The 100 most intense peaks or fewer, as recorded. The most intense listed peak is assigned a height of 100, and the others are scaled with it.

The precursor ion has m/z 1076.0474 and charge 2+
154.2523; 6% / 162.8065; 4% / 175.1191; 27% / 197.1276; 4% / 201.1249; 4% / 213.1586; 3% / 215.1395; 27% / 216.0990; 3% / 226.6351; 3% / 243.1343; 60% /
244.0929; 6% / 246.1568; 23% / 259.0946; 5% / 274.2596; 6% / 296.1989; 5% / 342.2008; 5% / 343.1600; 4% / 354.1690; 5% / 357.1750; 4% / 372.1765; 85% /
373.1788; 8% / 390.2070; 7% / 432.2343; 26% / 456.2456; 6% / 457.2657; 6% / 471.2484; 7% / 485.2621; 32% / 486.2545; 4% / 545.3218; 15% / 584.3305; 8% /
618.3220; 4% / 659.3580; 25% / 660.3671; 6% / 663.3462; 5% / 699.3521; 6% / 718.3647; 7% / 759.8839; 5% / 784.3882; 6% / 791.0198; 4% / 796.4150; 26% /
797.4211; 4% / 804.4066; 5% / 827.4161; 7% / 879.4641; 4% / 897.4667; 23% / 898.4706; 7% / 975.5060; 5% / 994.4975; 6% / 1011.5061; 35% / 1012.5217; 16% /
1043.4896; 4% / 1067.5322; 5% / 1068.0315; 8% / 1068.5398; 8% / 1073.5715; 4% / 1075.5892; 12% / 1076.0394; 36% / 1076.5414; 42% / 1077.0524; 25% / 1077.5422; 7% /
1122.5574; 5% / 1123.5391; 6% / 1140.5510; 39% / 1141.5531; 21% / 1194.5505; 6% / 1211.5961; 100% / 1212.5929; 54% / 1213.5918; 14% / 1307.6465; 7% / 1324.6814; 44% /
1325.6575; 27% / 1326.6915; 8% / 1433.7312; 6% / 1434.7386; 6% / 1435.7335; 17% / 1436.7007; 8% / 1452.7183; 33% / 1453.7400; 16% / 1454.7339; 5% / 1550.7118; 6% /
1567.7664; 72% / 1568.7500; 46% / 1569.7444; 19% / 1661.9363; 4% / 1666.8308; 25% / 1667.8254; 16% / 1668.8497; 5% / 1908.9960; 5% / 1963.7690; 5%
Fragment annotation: y1 +R 175.1191 | y2 +A 246.1568 | y3 +W 432.2343 | y4 +L 545.3218 | y5 +N 659.3580 | y6 +H 796.4150 | y7 +T 897.4667 | y8 +N 1011.5061 | y9 +E 1140.5510 | y10 +A 1211.5961 | y11 +L 1324.6814 | y12 +Q 1452.7183 | y13 +D 1567.7664 | y13++ 784.3882 | y14 +V 1666.8308 | b2 +LE 243.1343 | b3 +E 372.1765 | b4 +L 485.2621 | b5 +V 584.3305 | b6 +D 699.3521 | b7 +Q 827.4161 | y7-H2O 879.4641 | y10-NH3 1194.5505 | y11-NH3 1307.6465 | y12-NH3 1435.7335 | y12-NH3++ 718.3647 | y13-NH3 1550.7118 | b3-H2O 354.1690 | b9-NH3 994.4975 | b10-H2O 1122.5574 | b10-NH3 1123.5391 | a2 215.1395 | a4 457.2657 | parent-NH3++ 1067.5322 | parent++ 1076.0394 | internal LV 213.1586 | internal NT 216.0990 | internal DQ 244.0929 | internal EE 259.0946 | internal ELV 342.2008 | internal VDQ 343.1600 | internal DQL 357.1750 | internal LVDQ 456.2456 | internal EELV 471.2484 | b3 isotope 373.1788 | y5 isotope 660.3671 | y6 isotope 797.4211 | y7 isotope 898.4706 | parent-NH3++ isotope 1068.0315 | parent-NH3++ 2nd isotope 1068.5398 | parent++ isotope 1076.5414 | parent++ 2nd isotope 1077.0524 | y9 isotope 1141.5531 | y10 isotope 1212.5929 | y10 2nd isotope 1213.5918 | y14 isotope 1667.8254
First choice: LEELVDQLAENTHNLWAR (secure, 99%)
Modified residues: none; Calculated mass: 2150.0756 Da; Taxon: Drosophila melanogaster; Precursor neutral mass: 2150.080 Da

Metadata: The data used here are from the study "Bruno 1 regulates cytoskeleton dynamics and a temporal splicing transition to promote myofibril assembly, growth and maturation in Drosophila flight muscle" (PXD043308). The origin of the sample is Drosophila melanogaster. Recorded for this sample: material: flight muscle. Proteins were digested with trypsin. For these measurements the instrument was Q Exactive HF and fragmentation was done by HCD.